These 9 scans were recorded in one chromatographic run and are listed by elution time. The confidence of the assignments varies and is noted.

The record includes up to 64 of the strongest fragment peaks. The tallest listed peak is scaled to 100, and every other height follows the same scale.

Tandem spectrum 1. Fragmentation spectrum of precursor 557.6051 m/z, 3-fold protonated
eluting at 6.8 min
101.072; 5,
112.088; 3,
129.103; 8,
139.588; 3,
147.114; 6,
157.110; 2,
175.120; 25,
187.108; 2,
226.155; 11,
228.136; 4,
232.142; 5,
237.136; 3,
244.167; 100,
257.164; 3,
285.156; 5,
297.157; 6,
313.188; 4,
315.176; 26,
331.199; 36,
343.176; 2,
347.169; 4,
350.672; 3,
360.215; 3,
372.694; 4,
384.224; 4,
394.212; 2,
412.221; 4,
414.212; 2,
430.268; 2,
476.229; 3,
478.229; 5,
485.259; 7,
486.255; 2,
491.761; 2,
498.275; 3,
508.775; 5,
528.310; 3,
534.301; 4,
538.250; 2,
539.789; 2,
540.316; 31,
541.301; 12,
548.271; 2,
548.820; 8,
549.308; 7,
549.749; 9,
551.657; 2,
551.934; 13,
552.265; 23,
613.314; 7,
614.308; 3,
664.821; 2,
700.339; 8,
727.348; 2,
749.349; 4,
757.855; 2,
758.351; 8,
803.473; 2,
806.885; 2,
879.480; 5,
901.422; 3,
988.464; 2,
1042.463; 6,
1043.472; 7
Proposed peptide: unknown

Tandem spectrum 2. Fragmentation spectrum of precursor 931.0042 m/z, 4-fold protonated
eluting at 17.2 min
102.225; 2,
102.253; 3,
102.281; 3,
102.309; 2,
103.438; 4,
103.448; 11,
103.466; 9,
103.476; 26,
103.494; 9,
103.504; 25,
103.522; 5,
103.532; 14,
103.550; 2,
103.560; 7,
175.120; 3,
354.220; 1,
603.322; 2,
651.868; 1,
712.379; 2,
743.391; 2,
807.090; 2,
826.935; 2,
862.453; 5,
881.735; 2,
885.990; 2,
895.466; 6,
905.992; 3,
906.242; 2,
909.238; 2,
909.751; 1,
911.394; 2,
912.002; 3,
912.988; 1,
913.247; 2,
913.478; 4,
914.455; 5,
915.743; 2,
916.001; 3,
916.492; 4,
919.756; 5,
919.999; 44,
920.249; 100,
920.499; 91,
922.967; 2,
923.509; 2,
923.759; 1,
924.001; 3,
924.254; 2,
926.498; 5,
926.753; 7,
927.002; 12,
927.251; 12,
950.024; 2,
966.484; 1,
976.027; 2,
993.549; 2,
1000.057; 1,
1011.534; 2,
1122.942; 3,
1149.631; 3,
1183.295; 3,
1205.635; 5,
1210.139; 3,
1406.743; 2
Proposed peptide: TPRPVRPAPTASAPAQTAQVASAAPATAPSRPAMPATR
Conf.: 0.90
Error: +6.3 ppm
Fragment ions:
- y1, 175.120
- b6++, 354.220
- b13++, 651.868
- y14++, 712.379
- y7, 743.391
- y25+++, 807.090
- y17++, 826.935
- y18++, 862.453
- b18++, 885.990
- y19++, 912.002
- p-H2O++++, 926.498
- p-NH3++++, 926.753
- p-NH3++++ 13C, 927.002
- p-NH3++++ 13C2, 927.251
- b19++, 950.024
- y20++, 976.027
- b31+++, 993.549
- y21++, 1011.534
- y35+++, 1122.942
- b24++, 1149.631
- y25++, 1210.139
- y14-NH3, 1406.743

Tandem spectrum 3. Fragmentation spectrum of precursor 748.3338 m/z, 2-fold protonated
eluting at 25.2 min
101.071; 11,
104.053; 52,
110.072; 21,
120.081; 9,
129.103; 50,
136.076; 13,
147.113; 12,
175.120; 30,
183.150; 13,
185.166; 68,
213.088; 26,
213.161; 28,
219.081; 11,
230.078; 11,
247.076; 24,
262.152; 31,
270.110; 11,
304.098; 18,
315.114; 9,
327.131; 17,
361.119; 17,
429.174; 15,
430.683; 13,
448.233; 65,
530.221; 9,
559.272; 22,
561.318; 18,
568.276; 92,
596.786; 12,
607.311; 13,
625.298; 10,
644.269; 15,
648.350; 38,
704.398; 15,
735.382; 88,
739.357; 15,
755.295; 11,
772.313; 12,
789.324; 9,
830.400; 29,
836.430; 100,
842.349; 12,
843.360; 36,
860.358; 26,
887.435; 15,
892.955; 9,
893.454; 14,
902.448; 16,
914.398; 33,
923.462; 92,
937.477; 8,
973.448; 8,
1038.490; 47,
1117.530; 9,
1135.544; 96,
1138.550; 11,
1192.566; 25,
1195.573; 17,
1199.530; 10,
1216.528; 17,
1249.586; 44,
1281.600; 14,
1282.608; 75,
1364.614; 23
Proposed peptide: MDGGPDSTSSIWSR
Conf.: 0.99
Error: +8.1 ppm
Fragment ions:
- Imm-M, 104.053
- y1, 175.120
- internal PD, 213.088
- a2, 219.081
- internal DGG, 230.078
- b2, 247.076
- y2, 262.152
- internal GPD, 270.110
- b3, 304.098
- internal DGGP, 327.131
- b4, 361.119
- y3, 448.233
- y10-H2O++, 559.272
- y4, 561.318
- y10++, 568.276
- y11++, 596.786
- y12++, 625.298
- y5, 648.350
- y6, 735.382
- y7, 836.430
- y8, 923.462
- y9, 1038.490
- y10-H2O, 1117.530
- y10, 1135.544
- y11, 1192.566
- y12, 1249.586
- y13, 1364.614

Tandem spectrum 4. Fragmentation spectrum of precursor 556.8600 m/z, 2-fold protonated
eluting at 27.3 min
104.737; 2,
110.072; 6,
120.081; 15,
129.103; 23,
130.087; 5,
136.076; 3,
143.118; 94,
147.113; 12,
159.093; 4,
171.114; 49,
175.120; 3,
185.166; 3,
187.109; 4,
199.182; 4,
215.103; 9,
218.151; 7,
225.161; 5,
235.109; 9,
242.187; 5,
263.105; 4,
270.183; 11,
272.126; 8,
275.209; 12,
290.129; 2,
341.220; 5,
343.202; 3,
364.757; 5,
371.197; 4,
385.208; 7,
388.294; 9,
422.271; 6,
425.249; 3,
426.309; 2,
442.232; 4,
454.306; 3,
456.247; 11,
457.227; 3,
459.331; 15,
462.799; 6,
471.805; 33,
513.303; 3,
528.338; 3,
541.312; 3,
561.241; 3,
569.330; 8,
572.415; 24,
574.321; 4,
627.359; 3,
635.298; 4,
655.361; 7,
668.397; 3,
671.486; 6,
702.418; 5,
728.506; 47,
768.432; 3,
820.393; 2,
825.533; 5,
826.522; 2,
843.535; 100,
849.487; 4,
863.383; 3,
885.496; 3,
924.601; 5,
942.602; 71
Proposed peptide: GIVDGVLALKK
Conf.: 0.99
Error: +8.0 ppm
Fragment ions:
- y1-H2O, 129.103
- y1-NH3, 130.087
- a2, 143.118
- y1, 147.113
- b2, 171.114
- internal VD-CO, 187.109
- internal VD, 215.103
- a3, 242.187
- b3, 270.183
- internal VDG, 272.126
- y2, 275.209
- internal GVLA, 341.220
- y7++, 364.757
- internal VDGV, 371.197
- b4, 385.208
- y3, 388.294
- y8++, 422.271
- internal LALK, 426.309
- b5, 442.232
- y4, 459.331
- y9-H2O++, 462.799
- y9++, 471.805
- y5, 572.415
- y6, 671.486
- y7, 728.506
- y8, 843.535
- y9, 942.602

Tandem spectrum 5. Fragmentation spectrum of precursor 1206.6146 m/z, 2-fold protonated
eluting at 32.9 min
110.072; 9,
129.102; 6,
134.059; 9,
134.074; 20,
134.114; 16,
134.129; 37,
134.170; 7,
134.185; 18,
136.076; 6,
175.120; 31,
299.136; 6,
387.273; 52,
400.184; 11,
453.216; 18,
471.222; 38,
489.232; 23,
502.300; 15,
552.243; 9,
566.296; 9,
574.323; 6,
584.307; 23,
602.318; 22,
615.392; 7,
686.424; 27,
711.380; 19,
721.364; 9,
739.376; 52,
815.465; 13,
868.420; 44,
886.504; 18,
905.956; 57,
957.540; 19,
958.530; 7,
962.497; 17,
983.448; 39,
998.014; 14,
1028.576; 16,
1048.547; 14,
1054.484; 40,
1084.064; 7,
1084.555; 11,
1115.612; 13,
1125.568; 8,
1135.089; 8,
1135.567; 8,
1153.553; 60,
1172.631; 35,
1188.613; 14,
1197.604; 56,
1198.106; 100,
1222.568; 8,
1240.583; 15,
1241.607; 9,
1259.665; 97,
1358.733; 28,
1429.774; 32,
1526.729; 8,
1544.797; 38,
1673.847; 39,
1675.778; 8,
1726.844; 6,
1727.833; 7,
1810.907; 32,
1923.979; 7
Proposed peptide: SGTATALHEDAVSGSAAAEALDLVR
Conf.: 0.99
Error: +9.0 ppm
Fragment ions:
- Imm-H, 110.072
- y1, 175.120
- b4-H2O, 299.136
- y3, 387.273
- b5-H2O, 400.184
- b6-H2O, 471.222
- b6, 489.232
- y4, 502.300
- a7, 574.323
- b7-H2O, 584.307
- b7, 602.318
- y6, 686.424
- a8, 711.380
- b8-H2O, 721.364
- b8, 739.376
- y7, 815.465
- b9, 868.420
- y8, 886.504
- y18++, 905.956
- y9, 957.540
- y19++, 962.497
- b10, 983.448
- y20++, 998.014
- y10, 1028.576
- y21++, 1048.547
- b11, 1054.484
- y22++, 1084.064
- y11, 1115.612
- y23-H2O++, 1125.568
- b12, 1153.553
- y12, 1172.631
- p-H2O++, 1197.604
- p-NH3++, 1198.106
- b13-H2O, 1222.568
- b13, 1240.583
- y13, 1259.665
- y14, 1358.733
- y15, 1429.774
- y16, 1544.797
- y17, 1673.847
- y18, 1810.907
- y19, 1923.979

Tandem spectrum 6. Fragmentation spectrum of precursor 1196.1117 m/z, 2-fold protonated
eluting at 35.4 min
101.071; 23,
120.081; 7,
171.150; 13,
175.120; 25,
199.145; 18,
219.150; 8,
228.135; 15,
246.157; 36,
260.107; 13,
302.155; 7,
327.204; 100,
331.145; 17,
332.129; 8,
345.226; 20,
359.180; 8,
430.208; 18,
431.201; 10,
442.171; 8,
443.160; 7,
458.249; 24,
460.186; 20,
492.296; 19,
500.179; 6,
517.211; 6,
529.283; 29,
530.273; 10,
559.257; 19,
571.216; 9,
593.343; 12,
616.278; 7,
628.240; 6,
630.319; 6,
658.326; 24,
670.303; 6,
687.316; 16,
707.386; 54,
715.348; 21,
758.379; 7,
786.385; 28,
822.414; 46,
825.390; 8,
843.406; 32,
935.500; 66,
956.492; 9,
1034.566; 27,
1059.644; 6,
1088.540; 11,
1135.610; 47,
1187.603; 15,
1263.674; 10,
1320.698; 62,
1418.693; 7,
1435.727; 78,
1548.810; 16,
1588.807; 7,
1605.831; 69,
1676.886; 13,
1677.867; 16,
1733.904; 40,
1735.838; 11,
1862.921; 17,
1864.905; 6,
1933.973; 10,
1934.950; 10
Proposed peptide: VVQMAEGAGIDGQTVLDNTFVAR
Conf.: 0.99
Error: +7.9 ppm
Fragment ions:
- Imm-Q, 101.071
- Imm-F, 120.081
- a2, 171.150
- y1, 175.120
- b2, 199.145
- internal VQ, 228.135
- y2, 246.157
- internal QM, 260.107
- b3, 327.204
- internal QMA, 331.145
- internal MAE, 332.129
- y3, 345.226
- internal VQM, 359.180
- b4, 458.249
- internal QMAE, 460.186
- y4, 492.296
- b5, 529.283
- y5, 593.343
- b6, 658.326
- y6, 707.386
- b7, 715.348
- b8, 786.385
- y7, 822.414
- b9-H2O, 825.390
- b9, 843.406
- y8, 935.500
- b10, 956.492
- y9, 1034.566
- y10, 1135.610
- p-NH3++, 1187.603
- y11, 1263.674
- y12, 1320.698
- y13-NH3, 1418.693
- y13, 1435.727
- y14, 1548.810
- y15-NH3, 1588.807
- y15, 1605.831
- y17, 1733.904
- y18, 1862.921
- y19, 1933.973

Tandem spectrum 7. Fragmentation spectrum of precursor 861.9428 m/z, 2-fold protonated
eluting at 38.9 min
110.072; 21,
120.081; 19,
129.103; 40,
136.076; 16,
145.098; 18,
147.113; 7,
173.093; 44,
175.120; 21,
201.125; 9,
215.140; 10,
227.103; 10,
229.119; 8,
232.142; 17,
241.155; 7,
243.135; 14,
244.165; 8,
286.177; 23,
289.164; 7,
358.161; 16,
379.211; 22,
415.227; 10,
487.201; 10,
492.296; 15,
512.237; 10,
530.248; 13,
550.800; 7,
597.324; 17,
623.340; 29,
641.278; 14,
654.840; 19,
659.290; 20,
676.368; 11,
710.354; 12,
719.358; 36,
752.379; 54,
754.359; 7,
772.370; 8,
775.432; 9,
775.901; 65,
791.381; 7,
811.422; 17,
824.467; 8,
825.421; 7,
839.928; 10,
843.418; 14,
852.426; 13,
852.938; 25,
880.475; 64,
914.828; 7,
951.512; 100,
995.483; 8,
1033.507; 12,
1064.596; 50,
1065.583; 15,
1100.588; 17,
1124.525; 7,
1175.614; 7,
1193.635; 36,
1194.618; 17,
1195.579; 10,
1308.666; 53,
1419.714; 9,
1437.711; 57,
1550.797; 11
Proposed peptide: TAIEDELAKEMLFGR
Conf.: 0.99
Error: +3.0 ppm
Fragment ions:
- Imm-F, 120.081
- a2, 145.098
- b2, 173.093
- y1, 175.120
- internal IE-CO, 215.140
- y2, 232.142
- internal IE, 243.135
- b3, 286.177
- internal IED, 358.161
- y3, 379.211
- y4, 492.296
- b5-H2O, 512.237
- b5, 530.248
- y10++, 597.324
- y5, 623.340
- b6-H2O, 641.278
- y11++, 654.840
- b6, 659.290
- y12-H2O++, 710.354
- y12++, 719.358
- y6, 752.379
- b7-H2O, 754.359
- b7, 772.370
- y13++, 775.901
- y14++, 811.422
- b8, 843.418
- p-H2O++, 852.938
- y7, 880.475
- y8, 951.512
- y9, 1064.596
- y10, 1193.635
- y11, 1308.666
- y12, 1437.711
- y13, 1550.797

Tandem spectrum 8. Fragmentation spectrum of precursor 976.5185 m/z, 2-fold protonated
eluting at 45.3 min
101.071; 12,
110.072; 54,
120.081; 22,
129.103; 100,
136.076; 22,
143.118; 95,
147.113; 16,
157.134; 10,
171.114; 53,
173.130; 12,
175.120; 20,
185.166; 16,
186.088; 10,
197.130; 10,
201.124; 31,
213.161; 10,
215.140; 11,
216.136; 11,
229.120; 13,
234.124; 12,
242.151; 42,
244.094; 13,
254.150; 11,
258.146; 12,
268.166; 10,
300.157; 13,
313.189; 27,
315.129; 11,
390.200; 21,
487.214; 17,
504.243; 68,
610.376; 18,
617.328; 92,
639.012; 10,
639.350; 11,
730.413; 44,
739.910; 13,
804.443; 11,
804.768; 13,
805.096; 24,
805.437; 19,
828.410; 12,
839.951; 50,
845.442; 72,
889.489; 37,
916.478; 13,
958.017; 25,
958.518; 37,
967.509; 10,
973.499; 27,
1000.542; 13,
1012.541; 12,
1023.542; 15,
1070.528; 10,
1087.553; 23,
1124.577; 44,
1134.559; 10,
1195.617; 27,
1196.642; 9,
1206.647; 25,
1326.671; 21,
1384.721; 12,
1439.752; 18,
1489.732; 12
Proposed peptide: QGEVVLMAPATASFDLFR
Conf.: 0.85
Error: +18.0 ppm
Fragment ions:
- a1, 101.071
- Imm-F, 120.081
- y1, 175.120
- b2, 186.088
- b3, 315.129
- p-H2O++, 967.509
- y10, 1124.577
- y11, 1195.617
- y12, 1326.671
- y13, 1439.752

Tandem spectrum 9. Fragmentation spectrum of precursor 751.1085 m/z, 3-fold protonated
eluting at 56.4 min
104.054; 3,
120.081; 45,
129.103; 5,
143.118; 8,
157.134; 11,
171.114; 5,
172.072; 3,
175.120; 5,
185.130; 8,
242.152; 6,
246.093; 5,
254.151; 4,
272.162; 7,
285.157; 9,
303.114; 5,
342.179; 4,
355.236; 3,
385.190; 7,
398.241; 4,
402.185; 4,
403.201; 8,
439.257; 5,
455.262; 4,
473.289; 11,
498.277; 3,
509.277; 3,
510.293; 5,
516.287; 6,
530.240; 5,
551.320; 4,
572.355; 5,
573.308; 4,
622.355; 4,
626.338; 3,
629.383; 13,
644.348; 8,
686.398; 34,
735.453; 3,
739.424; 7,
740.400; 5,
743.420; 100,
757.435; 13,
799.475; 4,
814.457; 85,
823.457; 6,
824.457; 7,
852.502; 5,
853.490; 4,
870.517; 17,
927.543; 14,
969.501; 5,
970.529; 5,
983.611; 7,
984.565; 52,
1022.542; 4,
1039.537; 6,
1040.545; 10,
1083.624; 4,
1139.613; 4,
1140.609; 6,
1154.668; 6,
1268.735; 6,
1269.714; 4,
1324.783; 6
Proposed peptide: ALSMIQLLLGNIGIAGGGVNALR
Conf.: 0.99
Error: +6.9 ppm
Fragment ions:
- Imm-M, 104.054
- internal LG-CO, 143.118
- a2, 157.134
- internal LG, 171.114
- internal GN, 172.072
- y1, 175.120
- b2, 185.130
- internal IQ, 242.152
- b3-H2O, 254.151
- b3, 272.162
- internal LGN, 285.157
- internal GNIG, 342.179
- internal IQL, 355.236
- b4-H2O, 385.190
- internal LLGN, 398.241
- b4, 403.201
- y4, 473.289
- b5-H2O, 498.277
- b5, 516.287
- y5, 572.355
- b6-H2O, 626.338
- y6, 629.383
- b6, 644.348
- y7, 686.398
- b7-H2O, 739.424
- b7-NH3, 740.400
- y8, 743.420
- b7, 757.435
- y9, 814.457
- b8-H2O, 852.502
- b8-NH3, 853.490
- b8, 870.517
- y10, 927.543
- b9, 983.611
- y11, 984.565
- b11, 1154.668
- b13, 1324.783

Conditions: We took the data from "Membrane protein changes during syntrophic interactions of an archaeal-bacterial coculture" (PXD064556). Species in the dataset: Nitratidesulfovibrio vulgaris str. Hildenborough and Methanococcus maripaludis S2. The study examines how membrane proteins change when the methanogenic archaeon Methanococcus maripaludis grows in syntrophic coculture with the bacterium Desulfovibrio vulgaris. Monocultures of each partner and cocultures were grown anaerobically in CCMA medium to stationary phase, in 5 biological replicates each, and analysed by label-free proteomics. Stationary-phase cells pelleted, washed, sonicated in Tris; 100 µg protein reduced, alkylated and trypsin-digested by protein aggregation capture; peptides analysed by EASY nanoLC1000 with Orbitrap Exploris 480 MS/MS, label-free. The proteins had been digested by trypsin. Recorded with HCD fragmentation (instrument: Orbitrap Exploris 480).